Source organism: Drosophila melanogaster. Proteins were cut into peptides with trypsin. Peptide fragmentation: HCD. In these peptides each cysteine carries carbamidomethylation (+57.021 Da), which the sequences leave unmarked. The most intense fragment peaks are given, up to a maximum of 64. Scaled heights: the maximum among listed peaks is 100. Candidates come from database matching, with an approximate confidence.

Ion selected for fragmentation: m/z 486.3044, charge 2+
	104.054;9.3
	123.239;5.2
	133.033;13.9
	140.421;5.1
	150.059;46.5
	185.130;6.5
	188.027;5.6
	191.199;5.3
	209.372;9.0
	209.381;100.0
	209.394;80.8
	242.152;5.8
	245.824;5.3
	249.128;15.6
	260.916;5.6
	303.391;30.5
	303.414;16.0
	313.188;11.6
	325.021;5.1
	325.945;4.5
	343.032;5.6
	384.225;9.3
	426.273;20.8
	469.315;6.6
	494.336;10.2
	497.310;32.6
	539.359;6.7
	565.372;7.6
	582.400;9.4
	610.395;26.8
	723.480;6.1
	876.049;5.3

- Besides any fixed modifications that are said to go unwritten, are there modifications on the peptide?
  Nope.

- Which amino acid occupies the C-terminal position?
  Methionine [M].

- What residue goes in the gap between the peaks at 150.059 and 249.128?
  The two peaks differ by 99.069; this matches valine (V), residue mass 99.068.

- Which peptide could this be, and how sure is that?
  * IAIAGALLVM (0.99)

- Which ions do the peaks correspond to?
  150.059	y1
497.310	b6
610.395	b7
426.273	b5
249.128	y2
313.188	int(AIAG)
582.400	a7
104.054	immonium M
469.315	a6
185.130	b2
723.480	b8
242.152	int(IAG)

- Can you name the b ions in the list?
  b2, b5, b6, b7 and b8.

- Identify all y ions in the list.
  y1 and y2.

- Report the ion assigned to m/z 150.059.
  m/z 150.059, ion y1, the last residue (M), charge 1+.